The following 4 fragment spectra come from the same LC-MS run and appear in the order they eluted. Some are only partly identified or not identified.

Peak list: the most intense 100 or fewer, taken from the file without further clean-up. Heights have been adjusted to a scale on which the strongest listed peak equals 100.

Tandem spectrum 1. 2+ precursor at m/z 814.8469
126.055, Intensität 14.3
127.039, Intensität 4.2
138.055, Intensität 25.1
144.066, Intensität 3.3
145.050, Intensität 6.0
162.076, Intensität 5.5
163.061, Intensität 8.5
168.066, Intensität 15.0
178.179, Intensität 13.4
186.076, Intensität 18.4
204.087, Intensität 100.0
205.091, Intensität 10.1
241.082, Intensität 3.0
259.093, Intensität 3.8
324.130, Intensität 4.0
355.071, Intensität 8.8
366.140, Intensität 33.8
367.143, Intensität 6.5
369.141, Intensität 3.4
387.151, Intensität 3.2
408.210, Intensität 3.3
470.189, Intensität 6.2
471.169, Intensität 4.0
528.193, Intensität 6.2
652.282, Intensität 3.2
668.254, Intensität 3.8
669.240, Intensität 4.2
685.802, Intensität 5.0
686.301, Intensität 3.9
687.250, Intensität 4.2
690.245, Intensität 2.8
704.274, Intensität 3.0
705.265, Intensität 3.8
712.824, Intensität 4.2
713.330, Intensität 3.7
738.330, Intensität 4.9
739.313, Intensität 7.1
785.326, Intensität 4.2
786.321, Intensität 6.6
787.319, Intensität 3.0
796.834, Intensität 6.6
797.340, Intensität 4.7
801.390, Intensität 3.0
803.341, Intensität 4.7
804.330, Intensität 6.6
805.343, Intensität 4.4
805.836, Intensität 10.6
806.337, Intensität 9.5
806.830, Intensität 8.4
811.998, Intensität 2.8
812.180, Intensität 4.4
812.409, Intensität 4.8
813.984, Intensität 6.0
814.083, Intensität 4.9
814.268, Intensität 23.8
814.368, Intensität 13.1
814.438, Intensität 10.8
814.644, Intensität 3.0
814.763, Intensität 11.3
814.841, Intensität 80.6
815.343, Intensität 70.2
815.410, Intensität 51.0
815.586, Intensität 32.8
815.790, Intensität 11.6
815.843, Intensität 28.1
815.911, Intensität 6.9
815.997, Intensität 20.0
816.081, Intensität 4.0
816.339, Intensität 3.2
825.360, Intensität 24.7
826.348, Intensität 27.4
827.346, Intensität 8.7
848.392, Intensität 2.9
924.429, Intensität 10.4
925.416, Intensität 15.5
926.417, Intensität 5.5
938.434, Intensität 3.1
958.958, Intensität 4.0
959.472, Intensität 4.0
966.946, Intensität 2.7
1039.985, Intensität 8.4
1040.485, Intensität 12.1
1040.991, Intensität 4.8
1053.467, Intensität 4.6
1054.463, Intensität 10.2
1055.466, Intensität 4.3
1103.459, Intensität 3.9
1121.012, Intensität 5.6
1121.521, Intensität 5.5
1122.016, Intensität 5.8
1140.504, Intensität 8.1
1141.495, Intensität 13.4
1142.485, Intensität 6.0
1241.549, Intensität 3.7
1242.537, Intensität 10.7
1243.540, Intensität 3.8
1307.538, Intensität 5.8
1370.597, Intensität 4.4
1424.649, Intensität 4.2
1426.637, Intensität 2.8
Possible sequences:
#1 EEQTSEVSSN[+0.9840]Q[+0.9840]SSSK (moderate)
Peaks accounted for:
y(4): 408.210
y(6): 652.282
y(7): 739.313
y(8): 826.348
y(9): 925.416
y(10): 1054.463
y(11): 1141.495
y(12): 1242.537
y(13): 1370.597
y(13)^2: 685.802
b(2): 259.093
b(3): 387.151
b(6): 704.274
b(7): 803.341
b(2)-H2O: 241.082
b(3)-H2O: 369.141
b(4)-H2O: 470.189
b(4)-NH3: 471.169
b(6)-NH3: 687.250
b(7)-H2O: 785.326
b(7)-NH3: 786.321
parent-H2O^2: 805.836
parent^2: 814.841
y(13)^2 isotope: 686.301
b(7)-NH3 isotope: 787.319
parent-H2O^2 isotope: 806.337
parent^2 isotope: 815.343
y(8) isotope: 827.346
y(9) isotope: 926.417
y(10) isotope: 1055.466
y(12) isotope: 1243.540

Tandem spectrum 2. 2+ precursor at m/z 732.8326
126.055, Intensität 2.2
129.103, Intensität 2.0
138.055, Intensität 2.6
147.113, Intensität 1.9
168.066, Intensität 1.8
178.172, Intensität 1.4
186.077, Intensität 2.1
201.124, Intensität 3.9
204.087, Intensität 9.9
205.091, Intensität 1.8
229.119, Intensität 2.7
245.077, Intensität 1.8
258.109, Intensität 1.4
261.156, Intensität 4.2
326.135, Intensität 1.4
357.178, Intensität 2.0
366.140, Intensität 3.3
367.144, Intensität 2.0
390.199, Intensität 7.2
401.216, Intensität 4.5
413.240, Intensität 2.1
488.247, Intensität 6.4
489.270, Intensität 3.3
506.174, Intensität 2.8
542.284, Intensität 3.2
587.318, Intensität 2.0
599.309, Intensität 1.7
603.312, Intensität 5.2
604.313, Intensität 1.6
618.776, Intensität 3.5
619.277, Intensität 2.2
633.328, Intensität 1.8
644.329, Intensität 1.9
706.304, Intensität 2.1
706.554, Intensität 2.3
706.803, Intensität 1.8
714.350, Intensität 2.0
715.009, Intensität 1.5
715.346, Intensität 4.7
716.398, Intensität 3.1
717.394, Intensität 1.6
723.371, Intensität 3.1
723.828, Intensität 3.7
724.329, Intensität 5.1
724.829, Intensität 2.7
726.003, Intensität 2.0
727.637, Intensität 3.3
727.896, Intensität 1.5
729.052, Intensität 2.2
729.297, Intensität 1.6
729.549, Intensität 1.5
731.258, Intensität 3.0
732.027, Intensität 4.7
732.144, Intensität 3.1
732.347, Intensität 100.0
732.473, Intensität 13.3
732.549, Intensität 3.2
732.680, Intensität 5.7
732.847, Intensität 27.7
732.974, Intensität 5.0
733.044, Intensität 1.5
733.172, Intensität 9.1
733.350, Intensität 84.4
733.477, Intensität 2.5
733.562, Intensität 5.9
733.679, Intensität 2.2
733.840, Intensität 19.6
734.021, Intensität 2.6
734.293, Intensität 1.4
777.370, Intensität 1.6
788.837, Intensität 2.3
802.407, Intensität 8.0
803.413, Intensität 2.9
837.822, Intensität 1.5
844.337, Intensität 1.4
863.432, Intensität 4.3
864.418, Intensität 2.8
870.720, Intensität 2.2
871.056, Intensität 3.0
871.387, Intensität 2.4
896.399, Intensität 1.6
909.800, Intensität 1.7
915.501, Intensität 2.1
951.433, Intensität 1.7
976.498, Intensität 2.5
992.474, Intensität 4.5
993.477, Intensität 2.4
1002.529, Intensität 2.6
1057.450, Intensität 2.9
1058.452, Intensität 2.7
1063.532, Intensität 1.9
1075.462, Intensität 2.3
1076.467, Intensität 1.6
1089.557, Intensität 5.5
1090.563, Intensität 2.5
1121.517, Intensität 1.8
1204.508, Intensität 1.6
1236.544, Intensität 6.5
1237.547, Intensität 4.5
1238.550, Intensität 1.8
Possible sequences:
#1 EVDEQ[+0.9840]M[+15.9949]LNVQ[+0.9840]NK (very high)
PTMs: deamidation on Q5, oxidation on M6 and deamidation on Q10
Calculated monoisotopic mass: 1463.6450 Da
Backbone bonds with an ion: 10 of 11
Peaks accounted for:
y(1): 147.113
y(2): 261.156
y(3): 390.199
y(4): 489.270
y(5): 603.312
y(6): 716.398
y(7): 863.432
y(8): 992.474
y(9): 1121.517
y(10): 1236.544
y(10)^2: 618.776
b(2): 229.119
b(9): 1075.462
b(10): 1204.508
y(1)-H2O: 129.103
b(3)-H2O: 326.135
b(7)-H2O: 844.337
b(9)-H2O: 1057.450
a(2): 201.124
parent-H2O^2: 723.828
y(5) isotope: 604.313
y(10)^2 isotope: 619.277
parent-H2O^2 isotope: 724.329
parent-H2O^2 2nd isotope: 724.829
y(8) isotope: 993.477
b(9)-H2O isotope: 1058.452
b(9) isotope: 1076.467
y(10) isotope: 1237.547
y(10) 2nd isotope: 1238.550

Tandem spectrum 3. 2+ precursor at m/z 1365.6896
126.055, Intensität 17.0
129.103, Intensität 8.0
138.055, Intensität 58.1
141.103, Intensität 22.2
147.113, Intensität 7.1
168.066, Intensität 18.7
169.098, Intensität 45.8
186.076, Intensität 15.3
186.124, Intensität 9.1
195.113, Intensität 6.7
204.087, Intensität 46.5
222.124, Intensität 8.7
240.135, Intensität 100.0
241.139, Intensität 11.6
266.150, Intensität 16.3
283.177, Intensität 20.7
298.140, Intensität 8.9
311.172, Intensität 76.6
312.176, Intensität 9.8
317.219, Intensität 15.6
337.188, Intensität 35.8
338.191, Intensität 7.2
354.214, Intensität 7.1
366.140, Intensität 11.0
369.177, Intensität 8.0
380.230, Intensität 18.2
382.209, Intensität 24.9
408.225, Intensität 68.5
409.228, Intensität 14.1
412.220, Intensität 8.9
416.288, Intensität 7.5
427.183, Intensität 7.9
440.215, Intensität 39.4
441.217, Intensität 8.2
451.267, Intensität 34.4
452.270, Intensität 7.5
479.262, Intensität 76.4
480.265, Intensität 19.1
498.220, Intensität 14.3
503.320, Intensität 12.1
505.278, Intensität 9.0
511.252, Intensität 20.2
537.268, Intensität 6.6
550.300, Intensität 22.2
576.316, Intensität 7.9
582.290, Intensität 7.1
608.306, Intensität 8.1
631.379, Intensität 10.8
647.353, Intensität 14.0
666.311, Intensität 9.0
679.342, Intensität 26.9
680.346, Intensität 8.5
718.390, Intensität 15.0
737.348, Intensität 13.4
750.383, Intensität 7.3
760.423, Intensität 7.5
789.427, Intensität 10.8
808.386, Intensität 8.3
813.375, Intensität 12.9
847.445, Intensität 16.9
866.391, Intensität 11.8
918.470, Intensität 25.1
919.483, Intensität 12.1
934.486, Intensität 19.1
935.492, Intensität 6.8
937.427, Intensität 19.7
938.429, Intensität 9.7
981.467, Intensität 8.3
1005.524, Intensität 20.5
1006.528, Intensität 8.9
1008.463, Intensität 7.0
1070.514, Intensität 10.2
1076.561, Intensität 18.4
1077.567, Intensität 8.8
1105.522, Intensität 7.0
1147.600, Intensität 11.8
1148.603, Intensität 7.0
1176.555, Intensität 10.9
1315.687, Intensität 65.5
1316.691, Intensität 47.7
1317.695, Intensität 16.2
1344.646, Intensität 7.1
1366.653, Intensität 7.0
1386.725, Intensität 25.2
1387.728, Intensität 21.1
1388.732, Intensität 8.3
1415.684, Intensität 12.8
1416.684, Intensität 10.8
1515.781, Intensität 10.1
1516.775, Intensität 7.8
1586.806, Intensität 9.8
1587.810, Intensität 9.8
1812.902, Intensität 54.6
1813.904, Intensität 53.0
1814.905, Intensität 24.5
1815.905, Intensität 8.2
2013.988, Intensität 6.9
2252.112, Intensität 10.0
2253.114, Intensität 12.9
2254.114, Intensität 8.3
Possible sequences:
#1 APAPAAPAAAEPQ[+0.9840]AEAPAAAASSEQSVAVK (very high)
PTMs: deamidation on Q13
Calculated monoisotopic mass: 2729.3508 Da
Backbone bonds with an ion: 24 of 29
Peaks accounted for:
y(1): 147.113
y(3): 317.219
y(4): 416.288
y(5): 503.320
y(6): 631.379
y(7): 760.423
y(9): 934.486
y(10): 1005.524
y(11): 1076.561
y(12): 1147.600
y(14): 1315.687
y(15): 1386.725
y(16): 1515.781
y(17): 1586.806
y(19): 1812.902
y(24): 2252.112
b(2): 169.098
b(3): 240.135
b(4): 337.188
b(5): 408.225
b(6): 479.262
b(7): 576.316
b(8): 647.353
b(9): 718.390
b(10): 789.427
b(11): 918.470
b(15): 1344.646
b(16): 1415.684
y(1)-H2O: 129.103
b(3)-H2O: 222.124
a(2): 141.103
a(5): 380.230
a(6): 451.267
internal PAP: 266.150
internal AEP: 298.140
internal APAA: 311.172
internal AAEP: 369.177
internal PAAAA: 382.209
internal AEPQ[+0.9840]: 427.183
internal PAAAE: 440.215
internal PQ[+0.9840]AEA: 498.220
internal PAPAAP: 505.278
internal PAAAEP: 537.268
b(3) isotope: 241.139
internal APAA isotope: 312.176
b(4) isotope: 338.191
b(5) isotope: 409.228
internal PAAAE isotope: 441.217
a(6) isotope: 452.270
b(6) isotope: 480.265
y(9) isotope: 935.492
y(10) isotope: 1006.528
y(11) isotope: 1077.567
y(12) isotope: 1148.603
y(14) isotope: 1316.691
y(14) 2nd isotope: 1317.695
y(15) isotope: 1387.728
y(15) 2nd isotope: 1388.732
b(16) isotope: 1416.684
y(16) isotope: 1516.775
y(17) isotope: 1587.810
y(19) isotope: 1813.904
y(19) 2nd isotope: 1814.905
y(19) 3rd isotope: 1815.905
y(24) isotope: 2253.114
y(24) 2nd isotope: 2254.114

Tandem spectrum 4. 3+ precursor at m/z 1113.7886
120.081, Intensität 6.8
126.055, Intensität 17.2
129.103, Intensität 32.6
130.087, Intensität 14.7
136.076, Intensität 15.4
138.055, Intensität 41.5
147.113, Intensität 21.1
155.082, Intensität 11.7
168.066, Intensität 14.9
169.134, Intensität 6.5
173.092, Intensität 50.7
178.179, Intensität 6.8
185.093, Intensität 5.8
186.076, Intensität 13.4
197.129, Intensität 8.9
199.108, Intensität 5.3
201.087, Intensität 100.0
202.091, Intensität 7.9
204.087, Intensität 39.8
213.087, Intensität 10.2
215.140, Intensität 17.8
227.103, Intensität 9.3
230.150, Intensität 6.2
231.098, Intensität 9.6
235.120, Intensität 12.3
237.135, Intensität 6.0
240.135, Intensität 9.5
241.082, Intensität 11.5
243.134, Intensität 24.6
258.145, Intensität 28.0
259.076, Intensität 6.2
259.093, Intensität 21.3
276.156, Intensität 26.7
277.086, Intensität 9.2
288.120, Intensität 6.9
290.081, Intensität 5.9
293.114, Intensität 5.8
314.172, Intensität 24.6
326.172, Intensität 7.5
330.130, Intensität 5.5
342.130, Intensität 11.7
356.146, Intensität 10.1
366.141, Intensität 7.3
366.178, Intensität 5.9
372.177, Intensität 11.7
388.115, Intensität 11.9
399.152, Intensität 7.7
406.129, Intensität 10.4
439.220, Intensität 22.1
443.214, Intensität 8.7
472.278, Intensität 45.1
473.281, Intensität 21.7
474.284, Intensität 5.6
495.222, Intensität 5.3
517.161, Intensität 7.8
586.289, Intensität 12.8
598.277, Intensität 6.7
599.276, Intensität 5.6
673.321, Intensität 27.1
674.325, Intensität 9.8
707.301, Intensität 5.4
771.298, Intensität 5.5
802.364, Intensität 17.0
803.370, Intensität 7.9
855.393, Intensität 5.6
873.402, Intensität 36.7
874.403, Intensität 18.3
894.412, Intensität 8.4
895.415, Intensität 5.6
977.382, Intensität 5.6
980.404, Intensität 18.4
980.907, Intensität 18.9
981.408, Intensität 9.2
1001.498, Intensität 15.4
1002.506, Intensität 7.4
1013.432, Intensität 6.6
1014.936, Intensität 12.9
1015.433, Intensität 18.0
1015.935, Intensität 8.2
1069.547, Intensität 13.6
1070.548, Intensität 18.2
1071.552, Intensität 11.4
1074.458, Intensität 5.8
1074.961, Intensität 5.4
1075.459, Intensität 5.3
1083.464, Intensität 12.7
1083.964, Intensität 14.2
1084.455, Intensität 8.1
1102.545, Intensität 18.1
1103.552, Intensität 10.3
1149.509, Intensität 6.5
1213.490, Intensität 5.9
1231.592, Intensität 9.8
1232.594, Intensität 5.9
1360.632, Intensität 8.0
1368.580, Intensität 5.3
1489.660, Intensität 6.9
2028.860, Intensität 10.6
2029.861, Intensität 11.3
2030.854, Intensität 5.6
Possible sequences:
#1 AELEEM[+15.9949]EEVHPSDEEEEET[+79.9663]KAESFYQ[+0.9840]K (high)
PTMs: oxidation on M6, phosphorylation on T19 and deamidation on Q26
Calculated monoisotopic mass: 3338.3221 Da
Backbone bonds with an ion: 12 of 26
Peaks accounted for:
y(1): 147.113
y(2): 276.156
y(3): 439.220
y(4): 586.289
y(5): 673.321
y(6): 802.364
y(7): 873.402
y(8): 1001.498
b(2): 201.087
b(3): 314.172
b(4): 443.214
b(8): 977.382
y(1)-H2O: 129.103
y(1)-NH3: 130.087
y(2)-H2O: 258.145
y(7)-H2O: 855.393
y(17)-H3PO4: 2028.860
y(17)-H3PO4^2: 1014.936
y(18)-H3PO4^2: 1083.464
b(10)-CH4SO: 1149.509
a(2): 173.092
internal AES: 288.120
internal EVH: 366.178
internal ELE: 372.177
internal EEM[+15.9949]-H2O: 388.115
internal EEM[+15.9949]: 406.129
internal EEVH: 495.222
immonium F: 120.081
immonium Y: 136.076
b(2) isotope: 202.091
y(5) isotope: 674.325
y(6) isotope: 803.370
y(7) isotope: 874.403
y(8) isotope: 1002.506
y(17)-H3PO4^2 isotope: 1015.433
y(17)-H3PO4^2 2nd isotope: 1015.935
y(18)-H3PO4^2 isotope: 1083.964
y(17)-H3PO4 isotope: 2029.861
y(17)-H3PO4 2nd isotope: 2030.854

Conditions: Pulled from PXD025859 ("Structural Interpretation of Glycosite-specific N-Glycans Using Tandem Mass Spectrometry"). The study develops StrucGP, an algorithm for interpreting site-specific N-glycan structures on intact glycopeptides from tandem mass spectra. Intact glycopeptides from mouse brain, Drosophila cells and a mixture of four standard glycoproteins were analysed, using different combinations of desalting and enrichment columns and exoglycosidase digestions (sialidase, fucosidase, hexosaminidase, galactosidase) to validate the structure assignments. Cleaved with trypsin. The peptide ions were fragmented by HCD; the mass spectrometer was Orbitrap Fusion Lumos.